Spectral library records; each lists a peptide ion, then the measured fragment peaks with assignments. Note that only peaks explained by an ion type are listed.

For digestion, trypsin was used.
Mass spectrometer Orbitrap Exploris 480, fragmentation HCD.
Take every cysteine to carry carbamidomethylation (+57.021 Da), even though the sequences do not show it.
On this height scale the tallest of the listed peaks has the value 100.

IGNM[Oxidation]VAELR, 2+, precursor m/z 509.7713
mz: 143.118 | I: 31 | label: a2
mz: 158.092 | I: 21 | label: y1-NH3
mz: 171.113 | I: 22 | label: b2
mz: 175.119 | I: 100 | label: y1
mz: 288.202 | I: 29 | label: y2
mz: 424.718 | I: 27 | label: y7^2+
mz: 488.281 | I: 48 | label: y4
mz: 587.350 | I: 43 | label: y5
mz: 734.384 | I: 20 | label: y6
mz: 841.454 | I: 45 | label: y8-CH4SO
mz: 905.452 | I: 33 | label: y8
Est. probability: 0.99

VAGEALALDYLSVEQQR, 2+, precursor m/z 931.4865
mz: 136.076 | I: 13 | label: imm. Y
mz: 143.118 | I: 11 | label: a2
mz: 157.134 | I: 8 | label: int AL-CO
mz: 171.113 | I: 15 | label: b2
mz: 175.119 | I: 26 | label: y1
mz: 185.129 | I: 10 | label: int AL
mz: 187.072 | I: 11 | label: int GE
mz: 201.087 | I: 8 | label: int EA
mz: 228.134 | I: 14 | label: b3
mz: 256.165 | I: 8 | label: int ALA
mz: 258.108 | I: 38 | label: int EQ
mz: 329.146 | I: 27 | label: int AGEA
mz: 357.175 | I: 12 | label: b4
mz: 371.192 | I: 7 | label: int GEAL
mz: 428.215 | I: 13 | label: b5
mz: 431.236 | I: 15 | label: y3
mz: 541.298 | I: 12 | label: b6
mz: 560.279 | I: 22 | label: y4
mz: 612.336 | I: 11 | label: b7
mz: 659.347 | I: 12 | label: y5
mz: 746.379 | I: 45 | label: y6
mz: 859.465 | I: 28 | label: y7
mz: 1022.526 | I: 49 | label: y8
mz: 1137.553 | I: 84 | label: y9
mz: 1250.637 | I: 85 | label: y10
mz: 1321.675 | I: 100 | label: y11
mz: 1434.760 | I: 39 | label: y12
mz: 1505.794 | I: 22 | label: y13
Est. probability: 0.99

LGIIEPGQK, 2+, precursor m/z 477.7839
mz: 129.102 | I: 5 | label: y1-H2O
mz: 130.086 | I: 2 | label: y1-NH3
mz: 143.118 | I: 10 | label: a2
mz: 147.113 | I: 5 | label: y1
mz: 155.082 | I: 1 | label: int PG
mz: 171.113 | I: 15 | label: b2
mz: 186.087 | I: 1 | label: int GQ
mz: 199.180 | I: 9 | label: int II-CO
mz: 215.138 | I: 2 | label: int IE-CO
mz: 227.176 | I: 4 | label: int II
mz: 243.133 | I: 5 | label: int IE
mz: 257.161 | I: 2 | label: y2-H2O
mz: 258.145 | I: 4 | label: y2-NH3
mz: 275.170 | I: 4 | label: y2
mz: 283.140 | I: 14 | label: int PGQ
mz: 284.196 | I: 12 | label: b3
mz: 332.193 | I: 6 | label: y3
mz: 411.236 | I: 3 | label: y4-H2O
mz: 412.223 | I: 4 | label: y4-NH3
mz: 413.239 | I: 2 | label: int GIIE
mz: 429.245 | I: 100 | label: y4
mz: 540.277 | I: 21 | label: y5-H2O
mz: 558.288 | I: 19 | label: y5
mz: 671.372 | I: 35 | label: y6
mz: 784.457 | I: 7 | label: y7
mz: 841.477 | I: 36 | label: y8
Est. probability: 0.99